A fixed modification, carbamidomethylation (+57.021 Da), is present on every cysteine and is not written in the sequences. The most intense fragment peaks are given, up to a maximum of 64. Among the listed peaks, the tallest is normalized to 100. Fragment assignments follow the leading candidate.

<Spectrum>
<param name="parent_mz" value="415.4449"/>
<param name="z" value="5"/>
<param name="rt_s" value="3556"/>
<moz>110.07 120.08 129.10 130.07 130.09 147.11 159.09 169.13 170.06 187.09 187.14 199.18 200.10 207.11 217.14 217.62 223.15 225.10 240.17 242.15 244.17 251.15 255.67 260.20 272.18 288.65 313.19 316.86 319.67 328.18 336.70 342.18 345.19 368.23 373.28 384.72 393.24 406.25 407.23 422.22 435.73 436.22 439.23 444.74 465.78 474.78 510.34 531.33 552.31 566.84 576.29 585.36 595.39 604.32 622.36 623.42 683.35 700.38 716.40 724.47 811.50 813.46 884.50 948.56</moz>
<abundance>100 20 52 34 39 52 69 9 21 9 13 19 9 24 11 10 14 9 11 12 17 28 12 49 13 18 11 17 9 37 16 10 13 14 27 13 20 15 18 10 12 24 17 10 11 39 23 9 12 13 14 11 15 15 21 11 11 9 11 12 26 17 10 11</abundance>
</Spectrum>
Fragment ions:
ion	m/z
immonium H	110.07
b2++	129.10
y1-NH3+	130.09
y1+	147.11
immonium W	159.09
y3++	187.14
internal QA	200.10
internal IH-CO	223.15
internal HS	225.10
b2-NH3+	240.17
internal IQ	242.15
internal IH	251.15
y4++	255.67
y2+	260.20
internal IQA	313.19
y8+++	316.86
b5-NH3++	342.18
b3-NH3+	368.23
y3+	373.28
y7++	406.25
b6++	407.23
internal IHST	439.23
y8-H2O++	465.78
y8++	474.78
y4+	510.34
y9++	531.33
y10++	566.84
y11-NH3++	622.36
y5+	623.42
b5-NH3+	683.35
b5+	700.38
y6+	724.47
y7+	811.50
b6+	813.46
y8+	948.56
Shortlist:
1. KKQEWIQAIHSTIHLLK (prob. 0.99)
Modifications: none | Monoisotopic mass: 2072.1895 Da | Mass error: -0.7 ppm | Intensity explained: 64% | Backbone bonds with an ion: 13 of 16 | Protein match: Switch-associated protein 70 (SWAP70, Q9UH65) | Location: 293-309 | Measured neutral mass: 2072.188 Da

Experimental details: The sample is from Homo sapiens. Sample details: clinical group: histologically normal; time: adult; material: B cells; extract: SDS-PAGE gel protein fractionation; method: gel fractionation, LTQ Orbitrap Elite; fraction: 10. The protease used was trypsin. Precursor fragmentation: HCD.